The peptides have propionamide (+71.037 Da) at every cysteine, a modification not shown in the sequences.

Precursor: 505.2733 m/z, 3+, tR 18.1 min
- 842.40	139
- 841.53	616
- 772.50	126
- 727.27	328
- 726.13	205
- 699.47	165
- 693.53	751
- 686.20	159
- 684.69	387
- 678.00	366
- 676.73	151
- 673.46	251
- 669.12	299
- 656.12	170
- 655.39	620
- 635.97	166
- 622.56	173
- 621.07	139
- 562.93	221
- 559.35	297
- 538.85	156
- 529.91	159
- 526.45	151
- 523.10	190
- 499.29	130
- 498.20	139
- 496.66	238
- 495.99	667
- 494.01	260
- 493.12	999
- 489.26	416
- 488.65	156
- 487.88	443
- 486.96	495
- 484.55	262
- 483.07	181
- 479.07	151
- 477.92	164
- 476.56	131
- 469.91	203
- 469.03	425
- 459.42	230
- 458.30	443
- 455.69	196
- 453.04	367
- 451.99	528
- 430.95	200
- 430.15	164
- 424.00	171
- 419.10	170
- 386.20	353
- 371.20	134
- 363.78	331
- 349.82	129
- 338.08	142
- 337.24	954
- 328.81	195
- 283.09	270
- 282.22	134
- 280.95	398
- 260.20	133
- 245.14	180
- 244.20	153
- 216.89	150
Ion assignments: 559.35 [y5] | 673.46 [y6 +N] | 458.30 [y12+++] | 526.45 [b5] | 655.39 [b6 +E] | 363.78 [b7++ +A] | 841.53 [b8 +D] | 684.69 [b13++] | 244.20 [y2-NH3] | 842.40 [b8 M+1]
Call: AAIRNEADNGLKNK, confident, 99%
Modified residues: none
Formula: C62H108N22O22
Mass error: -1.8 ppm
Share of listed intensity explained: 19%
Protein match: Peptidyl-prolyl cis-trans isomerase (Defa_17950, A0ABQ0E9F6)
Residues: 101-114
Neutral mass: 1512.798 Da

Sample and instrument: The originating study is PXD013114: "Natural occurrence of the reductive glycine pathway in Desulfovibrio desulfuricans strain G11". Derived from Desulfovibrio falkowii. Sample details: strain: G11 (DSM 7057); material: cells; medium: heterotrophic (acetate/H2/CO2/sulphate); time: late exponential phase. Digested with trypsin. Mass spectrometer LTQ Orbitrap, fragmentation CID. Low-resolution MS/MS; allow 0.5 m/z on fragment masses.